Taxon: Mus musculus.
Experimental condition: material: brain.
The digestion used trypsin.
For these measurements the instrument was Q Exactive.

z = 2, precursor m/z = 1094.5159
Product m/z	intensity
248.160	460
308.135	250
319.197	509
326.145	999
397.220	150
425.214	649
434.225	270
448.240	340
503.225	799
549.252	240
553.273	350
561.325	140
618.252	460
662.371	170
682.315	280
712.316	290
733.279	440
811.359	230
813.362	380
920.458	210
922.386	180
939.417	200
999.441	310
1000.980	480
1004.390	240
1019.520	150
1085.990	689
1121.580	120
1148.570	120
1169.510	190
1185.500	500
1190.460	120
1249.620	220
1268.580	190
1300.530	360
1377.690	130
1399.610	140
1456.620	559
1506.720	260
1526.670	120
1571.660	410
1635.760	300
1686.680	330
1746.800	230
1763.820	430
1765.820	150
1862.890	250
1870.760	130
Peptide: TSHVQEEQTEVEETIEATK, secure
Formula: C90H146N24O39; Calculated mass: 2187.0179 Da; Cleavages seen: 14 of 18; Neutral mass: 2187.017 Da; Residues whose order the peaks leave open: T1-H3, T18-K19
Assigned peaks:
| m/z | ion |
|---|---|
| 248.160 | y2 |
| 319.197 | y3 |
| 448.240 | y4 |
| 561.325 | y5 |
| 662.371 | y6 |
| 920.458 | y8 |
| 1019.520 | y9 |
| 1148.570 | y10 |
| 1249.620 | y11 |
| 1377.690 | y12 |
| 1506.720 | y13 |
| 1635.760 | y14 |
| 1763.820 | y15 |
| 1862.890 | y16 |
| 326.145 | b3 |
| 425.214 | b4 |
| 553.273 | b5 |
| 682.315 | b6 |
| 811.359 | b7 |
| 939.417 | b8 |
| 1169.510 | b10 |
| 1268.580 | b11 |
| 1526.670 | b13 |
| 1746.800 | y15-NH3 |
| 308.135 | b3-H2O |
| 922.386 | b8-NH3 |
| 397.220 | a4 |